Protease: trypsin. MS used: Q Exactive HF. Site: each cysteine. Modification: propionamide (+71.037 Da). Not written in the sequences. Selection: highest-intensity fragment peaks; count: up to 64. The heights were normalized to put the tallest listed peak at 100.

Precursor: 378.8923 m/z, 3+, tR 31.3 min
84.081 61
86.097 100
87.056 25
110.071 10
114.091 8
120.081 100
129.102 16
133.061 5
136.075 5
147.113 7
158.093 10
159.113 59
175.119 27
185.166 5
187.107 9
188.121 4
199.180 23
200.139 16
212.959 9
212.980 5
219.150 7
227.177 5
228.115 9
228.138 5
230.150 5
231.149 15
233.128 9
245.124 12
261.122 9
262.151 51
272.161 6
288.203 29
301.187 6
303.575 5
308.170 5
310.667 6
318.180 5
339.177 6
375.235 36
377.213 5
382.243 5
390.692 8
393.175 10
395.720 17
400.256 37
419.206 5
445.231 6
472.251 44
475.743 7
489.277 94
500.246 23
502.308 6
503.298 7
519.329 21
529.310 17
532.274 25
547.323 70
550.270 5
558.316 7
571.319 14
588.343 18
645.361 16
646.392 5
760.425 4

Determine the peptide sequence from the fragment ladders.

With m/z 378.8923 and charge 3+, the precursor has a neutral mass of 1133.655 Da.

Stepping through the y ions from the C-terminus, beginning from water plus a proton (19.018):
y1 175.119: +156.101 = R
y2 262.151: +87.032 = S
y3 375.235: +113.084 = L/I
y4 489.277: +114.042 = N
y5 588.343: +99.066 = V
From the final y ion to the full peptide (MH+): 546.32 = a gap, left open

Starting from a proton (1.007), the b series reads from the N-terminus:
b2 230.150: +229.143 = a gap that could be K + T
b3 301.187: +71.037 = A
b4 400.256: +99.069 = V
b5 547.323: +147.067 = F
b6 646.392: +99.069 = V

So far the sequence reads (229.143 Da)AVFVNLSR, with masses in place of the unread parts. L = Leu or Ile.

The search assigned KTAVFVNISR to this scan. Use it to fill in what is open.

Gap 229.143 -> KT (229.143)
Whole peptide: calculated 1133.656 Da, measured 1133.655.

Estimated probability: 0.99
Identified fragments:
84.081  immonium K-NH3
86.097  immonium L/I
87.056  immonium N
120.081  immonium F
158.093  y1-NH3
175.119  y1
188.121  y3++
230.150  b2
245.124  y2-NH3
262.151  y2
272.161  int(TAV)
301.187  b3
318.180  int(AVF)
375.235  y3
382.243  b4-H2O
400.256  b4
472.251  y4-NH3
489.277  y4
519.329  a5
529.310  b5-H2O
547.323  b5
571.319  y5-NH3
588.343  y5
646.392  b6